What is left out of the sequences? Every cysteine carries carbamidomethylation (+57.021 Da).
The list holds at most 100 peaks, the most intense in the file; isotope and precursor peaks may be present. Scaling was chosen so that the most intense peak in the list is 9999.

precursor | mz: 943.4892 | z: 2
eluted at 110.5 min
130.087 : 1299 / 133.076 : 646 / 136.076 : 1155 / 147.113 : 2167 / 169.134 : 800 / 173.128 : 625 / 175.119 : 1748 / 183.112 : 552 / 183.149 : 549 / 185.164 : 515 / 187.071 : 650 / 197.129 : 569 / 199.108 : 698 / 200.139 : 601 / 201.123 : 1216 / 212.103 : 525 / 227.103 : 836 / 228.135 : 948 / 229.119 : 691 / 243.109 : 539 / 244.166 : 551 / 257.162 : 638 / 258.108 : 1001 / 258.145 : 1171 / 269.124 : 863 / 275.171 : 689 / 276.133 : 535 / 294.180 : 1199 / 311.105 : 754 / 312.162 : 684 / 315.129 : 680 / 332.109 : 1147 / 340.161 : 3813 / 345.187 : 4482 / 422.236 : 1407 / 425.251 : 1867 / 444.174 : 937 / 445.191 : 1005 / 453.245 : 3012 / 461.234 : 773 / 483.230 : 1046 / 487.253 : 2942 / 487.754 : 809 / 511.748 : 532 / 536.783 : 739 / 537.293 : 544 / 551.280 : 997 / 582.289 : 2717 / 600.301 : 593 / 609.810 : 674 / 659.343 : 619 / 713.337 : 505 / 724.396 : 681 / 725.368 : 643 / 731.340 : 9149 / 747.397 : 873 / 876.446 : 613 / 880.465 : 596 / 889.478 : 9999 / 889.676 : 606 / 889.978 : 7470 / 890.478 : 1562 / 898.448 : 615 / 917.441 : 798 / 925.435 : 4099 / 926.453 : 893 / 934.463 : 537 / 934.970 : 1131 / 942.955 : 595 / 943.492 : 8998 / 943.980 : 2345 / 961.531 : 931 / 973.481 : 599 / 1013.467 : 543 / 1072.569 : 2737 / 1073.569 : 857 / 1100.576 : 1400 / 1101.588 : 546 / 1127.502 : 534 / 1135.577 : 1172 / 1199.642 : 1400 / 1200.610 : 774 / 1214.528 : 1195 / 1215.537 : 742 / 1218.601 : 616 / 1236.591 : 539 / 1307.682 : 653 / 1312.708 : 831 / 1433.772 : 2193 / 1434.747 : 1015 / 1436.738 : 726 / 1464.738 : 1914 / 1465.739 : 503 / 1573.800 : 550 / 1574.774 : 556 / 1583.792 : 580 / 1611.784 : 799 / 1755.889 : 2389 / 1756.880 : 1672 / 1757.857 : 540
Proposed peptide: RNPDELAEPLTVEFQK
Estimated confidence: 0.99
Alternative assignments: none found
Modifications: none | Elemental formula: C83H132N22O28 | Calculated monoisotopic mass: 1884.9581 Da | Error: +3.0 ppm | Matched intensity: 21%
Ion assignments:
  147.11 y1
  275.17 y2
  422.24 y3
  551.28 y4
  961.53 y8
  483.23 b4
  725.37 b6
  925.44 b8
  511.75 b9^2
  1135.58 b10
  1464.74 b13
  1611.78 b14
  130.09 y1-NH3
  257.16 y2-H2O
  258.15 y2-NH3
  1072.57 y9-H2O
  536.78 y9-H2O^2
  1218.60 b11-H2O
  609.81 b11-H2O^2
  659.34 b12-H2O^2
  1436.74 a13
  1583.79 a14
  934.46 p-H2O^2
  934.97 p-NH3^2
  1073.57 y9-H2O+i
  1465.74 b13+i

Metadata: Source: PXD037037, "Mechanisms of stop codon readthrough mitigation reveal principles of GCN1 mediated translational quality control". The study's record names Caenorhabditis elegans and Homo sapiens. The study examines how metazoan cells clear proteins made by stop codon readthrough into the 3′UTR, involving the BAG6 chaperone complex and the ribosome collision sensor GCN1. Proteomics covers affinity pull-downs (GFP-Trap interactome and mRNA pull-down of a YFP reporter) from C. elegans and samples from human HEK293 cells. Digestion was done with trypsin. Setup: Q Exactive HF, HCD.